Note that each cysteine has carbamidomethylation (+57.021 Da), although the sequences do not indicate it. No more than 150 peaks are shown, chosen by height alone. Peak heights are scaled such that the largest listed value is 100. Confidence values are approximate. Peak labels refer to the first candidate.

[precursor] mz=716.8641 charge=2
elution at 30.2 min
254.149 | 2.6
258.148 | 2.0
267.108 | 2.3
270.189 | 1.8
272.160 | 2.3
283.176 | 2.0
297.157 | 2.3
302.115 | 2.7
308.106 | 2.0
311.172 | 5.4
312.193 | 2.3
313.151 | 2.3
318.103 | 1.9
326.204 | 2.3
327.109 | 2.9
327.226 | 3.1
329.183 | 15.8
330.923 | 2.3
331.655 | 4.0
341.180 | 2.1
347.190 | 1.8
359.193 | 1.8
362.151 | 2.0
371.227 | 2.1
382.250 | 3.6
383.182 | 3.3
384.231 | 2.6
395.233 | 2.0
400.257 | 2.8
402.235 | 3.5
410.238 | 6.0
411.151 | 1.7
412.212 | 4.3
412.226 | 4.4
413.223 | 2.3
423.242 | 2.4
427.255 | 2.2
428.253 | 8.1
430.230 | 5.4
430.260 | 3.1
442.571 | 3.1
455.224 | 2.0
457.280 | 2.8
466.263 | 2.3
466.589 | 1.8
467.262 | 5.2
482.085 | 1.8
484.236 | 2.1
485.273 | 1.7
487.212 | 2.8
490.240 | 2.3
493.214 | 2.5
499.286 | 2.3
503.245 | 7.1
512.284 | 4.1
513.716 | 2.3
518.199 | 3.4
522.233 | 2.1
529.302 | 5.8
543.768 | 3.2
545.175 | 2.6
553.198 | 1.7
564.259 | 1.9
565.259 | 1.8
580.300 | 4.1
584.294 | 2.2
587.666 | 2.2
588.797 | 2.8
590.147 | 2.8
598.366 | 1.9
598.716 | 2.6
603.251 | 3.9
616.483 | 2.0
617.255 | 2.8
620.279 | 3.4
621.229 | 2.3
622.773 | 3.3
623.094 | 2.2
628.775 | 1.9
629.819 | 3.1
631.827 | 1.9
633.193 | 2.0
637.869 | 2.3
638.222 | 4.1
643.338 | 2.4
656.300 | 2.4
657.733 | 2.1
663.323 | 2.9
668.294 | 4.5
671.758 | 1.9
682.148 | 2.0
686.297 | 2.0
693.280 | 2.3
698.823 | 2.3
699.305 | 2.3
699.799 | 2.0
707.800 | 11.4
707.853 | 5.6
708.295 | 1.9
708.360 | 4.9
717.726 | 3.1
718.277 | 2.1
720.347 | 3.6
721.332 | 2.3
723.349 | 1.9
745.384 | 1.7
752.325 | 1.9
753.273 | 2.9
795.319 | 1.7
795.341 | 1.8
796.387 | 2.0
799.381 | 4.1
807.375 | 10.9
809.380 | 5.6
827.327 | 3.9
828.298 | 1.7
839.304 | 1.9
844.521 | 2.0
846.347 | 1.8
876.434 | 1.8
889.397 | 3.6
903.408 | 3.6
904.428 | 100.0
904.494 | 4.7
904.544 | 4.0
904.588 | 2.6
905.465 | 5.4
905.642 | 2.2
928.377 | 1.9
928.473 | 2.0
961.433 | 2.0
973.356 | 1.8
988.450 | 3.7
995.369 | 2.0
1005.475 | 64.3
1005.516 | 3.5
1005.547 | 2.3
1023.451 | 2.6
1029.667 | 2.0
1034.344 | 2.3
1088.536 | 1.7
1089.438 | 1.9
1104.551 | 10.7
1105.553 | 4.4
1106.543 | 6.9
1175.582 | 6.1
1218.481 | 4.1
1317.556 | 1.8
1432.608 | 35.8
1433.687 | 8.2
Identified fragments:
y4	564.259
y5	663.323
y6	720.347
y7	807.375
y8	904.428
y9	1005.475
y9++	503.245
y10	1104.551
y11	1175.582
b3	258.148
b4	329.183
b5	428.253
b6	529.302
y9-NH3	988.450
y10-H2O++	543.768
b4-H2O	311.172
b5-H2O	410.238
a5	400.257
precursor-H2O++	707.853
TVA-H2O internal	254.149
TVA internal	272.160
PSGV internal	341.180
precursor-H2O++ M+1	708.360
y10 M+1	1105.553
ID: GTVAVTPSGVTCQR (prob. 99%)
Modifications: only the fixed ones
Formula: C58H101N19O21S
Calculated mass: 1431.7140 Da
Share of listed intensity explained: 43%
Cleavages seen: 8 of 13
Observed mass: 1431.714 Da
Residues the ladder does not order: G1-V3, T11-R14

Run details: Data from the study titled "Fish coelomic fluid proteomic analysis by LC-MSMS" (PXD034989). Proteolysis: trypsin. Acquisition instrument: timsTOF Pro.